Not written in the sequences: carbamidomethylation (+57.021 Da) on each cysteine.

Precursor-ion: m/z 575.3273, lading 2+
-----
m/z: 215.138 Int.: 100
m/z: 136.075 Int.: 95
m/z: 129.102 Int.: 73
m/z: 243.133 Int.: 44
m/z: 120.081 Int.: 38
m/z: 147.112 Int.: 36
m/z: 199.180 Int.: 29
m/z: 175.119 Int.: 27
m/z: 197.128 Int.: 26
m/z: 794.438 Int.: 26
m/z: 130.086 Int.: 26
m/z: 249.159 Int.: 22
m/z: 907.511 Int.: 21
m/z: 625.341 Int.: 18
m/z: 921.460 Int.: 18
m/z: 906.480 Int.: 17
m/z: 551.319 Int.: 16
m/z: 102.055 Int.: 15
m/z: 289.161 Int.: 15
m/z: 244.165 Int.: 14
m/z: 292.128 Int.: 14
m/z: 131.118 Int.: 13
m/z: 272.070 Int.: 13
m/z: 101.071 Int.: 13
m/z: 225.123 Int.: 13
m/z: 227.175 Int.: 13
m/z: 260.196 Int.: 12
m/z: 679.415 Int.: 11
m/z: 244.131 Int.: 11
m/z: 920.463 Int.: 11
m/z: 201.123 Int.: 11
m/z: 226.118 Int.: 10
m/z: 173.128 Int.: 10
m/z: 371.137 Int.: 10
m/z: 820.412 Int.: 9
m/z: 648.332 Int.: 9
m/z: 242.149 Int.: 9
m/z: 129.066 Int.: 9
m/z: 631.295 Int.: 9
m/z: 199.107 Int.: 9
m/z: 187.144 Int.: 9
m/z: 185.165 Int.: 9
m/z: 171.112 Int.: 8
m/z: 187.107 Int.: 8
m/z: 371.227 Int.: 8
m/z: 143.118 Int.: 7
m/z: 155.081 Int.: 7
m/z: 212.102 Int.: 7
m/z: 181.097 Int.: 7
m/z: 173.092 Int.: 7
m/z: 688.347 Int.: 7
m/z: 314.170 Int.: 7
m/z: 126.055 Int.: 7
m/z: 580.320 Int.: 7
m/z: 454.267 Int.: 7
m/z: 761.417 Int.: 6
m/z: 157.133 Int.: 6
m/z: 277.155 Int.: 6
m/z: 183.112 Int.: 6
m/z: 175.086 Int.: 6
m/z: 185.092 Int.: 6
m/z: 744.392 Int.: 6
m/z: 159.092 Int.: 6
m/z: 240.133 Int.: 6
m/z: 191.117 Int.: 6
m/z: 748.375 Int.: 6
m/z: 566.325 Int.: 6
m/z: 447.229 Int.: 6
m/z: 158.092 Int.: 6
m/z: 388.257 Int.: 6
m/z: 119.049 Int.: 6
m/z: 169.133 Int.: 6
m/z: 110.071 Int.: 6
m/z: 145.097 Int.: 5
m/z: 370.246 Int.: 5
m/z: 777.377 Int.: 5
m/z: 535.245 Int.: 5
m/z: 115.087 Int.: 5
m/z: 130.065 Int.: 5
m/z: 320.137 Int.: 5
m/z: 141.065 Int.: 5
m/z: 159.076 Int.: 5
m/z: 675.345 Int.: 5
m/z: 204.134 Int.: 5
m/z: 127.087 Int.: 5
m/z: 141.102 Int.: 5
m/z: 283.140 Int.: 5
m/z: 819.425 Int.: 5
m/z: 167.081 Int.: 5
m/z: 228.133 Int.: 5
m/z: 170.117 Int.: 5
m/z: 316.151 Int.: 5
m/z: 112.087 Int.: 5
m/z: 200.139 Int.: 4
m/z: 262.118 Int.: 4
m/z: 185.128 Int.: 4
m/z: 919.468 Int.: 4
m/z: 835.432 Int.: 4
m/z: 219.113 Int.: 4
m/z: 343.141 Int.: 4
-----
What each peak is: 101.071 [immonium Q], 102.055 [a1], 129.102 [y1-H2O], 130.086 [y1-NH3], 136.075 [immonium Y], 147.112 [y1], 215.138 [a2], 225.123 [b2-H2O], 243.133 [b2], 260.196 [y2], 370.246 [y3-H2O], 371.227 [y3-NH3], 388.257 [y3], 454.267 [y7++], 551.319 [y4], 566.325 [prec-H2O++], 679.415 [y5], 744.392 [b6-H2O], 794.438 [y6], 907.511 [y7]
Plausible peptides:
1. ELIDKYQLK, probability 99%
PTMs: none
Precursor error: -3.5 ppm
Explained intensity: 43%
Bonds covered: 7 of 8
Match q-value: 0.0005
Protein: Desmocollin-2 (DSC2, Q02487)
Residues: 314-322
Organism: Homo sapiens
Order taken from the database: E1-L2

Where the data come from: The study's record names Mycobacterium tuberculosis and Homo sapiens. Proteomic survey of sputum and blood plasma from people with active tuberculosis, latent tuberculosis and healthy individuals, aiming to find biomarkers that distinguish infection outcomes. Experimental condition: extract: FASP tryptic digest. Digestion enzyme: trypsin. Run on Q Exactive, fragmented with HCD.